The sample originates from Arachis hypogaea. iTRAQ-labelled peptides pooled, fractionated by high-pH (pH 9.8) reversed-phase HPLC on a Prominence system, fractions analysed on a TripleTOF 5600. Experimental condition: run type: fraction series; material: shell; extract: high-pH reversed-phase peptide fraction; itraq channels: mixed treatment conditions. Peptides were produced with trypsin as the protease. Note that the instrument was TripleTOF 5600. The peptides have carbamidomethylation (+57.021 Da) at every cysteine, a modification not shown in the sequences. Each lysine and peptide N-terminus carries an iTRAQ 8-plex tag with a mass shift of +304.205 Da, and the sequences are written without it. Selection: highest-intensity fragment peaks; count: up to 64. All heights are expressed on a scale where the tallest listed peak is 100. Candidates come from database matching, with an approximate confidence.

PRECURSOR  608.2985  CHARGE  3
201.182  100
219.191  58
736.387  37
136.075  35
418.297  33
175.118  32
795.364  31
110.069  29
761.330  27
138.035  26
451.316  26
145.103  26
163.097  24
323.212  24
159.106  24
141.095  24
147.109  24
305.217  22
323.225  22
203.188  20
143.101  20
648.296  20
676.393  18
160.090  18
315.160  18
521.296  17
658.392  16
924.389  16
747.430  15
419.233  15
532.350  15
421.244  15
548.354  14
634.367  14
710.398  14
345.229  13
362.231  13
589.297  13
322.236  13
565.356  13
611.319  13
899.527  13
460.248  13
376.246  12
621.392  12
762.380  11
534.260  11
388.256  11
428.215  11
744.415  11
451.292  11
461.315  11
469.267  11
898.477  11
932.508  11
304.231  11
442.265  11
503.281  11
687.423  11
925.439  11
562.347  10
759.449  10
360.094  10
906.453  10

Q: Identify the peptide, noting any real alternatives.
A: LNSGAESVGDEDVAR (90%)

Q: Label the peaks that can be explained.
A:
y(1) 175.12
y(3) 345.23
y(4) 460.25
y(5) 589.30
y(7) 761.33
b(1) 418.30
b(2) 532.35
b(4) 676.39
b(5) 747.43
b(4)-H2O 658.39

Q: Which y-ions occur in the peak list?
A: y1, y3, y4, y5 and y7.

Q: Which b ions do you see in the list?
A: b1, b2, b4 and b5.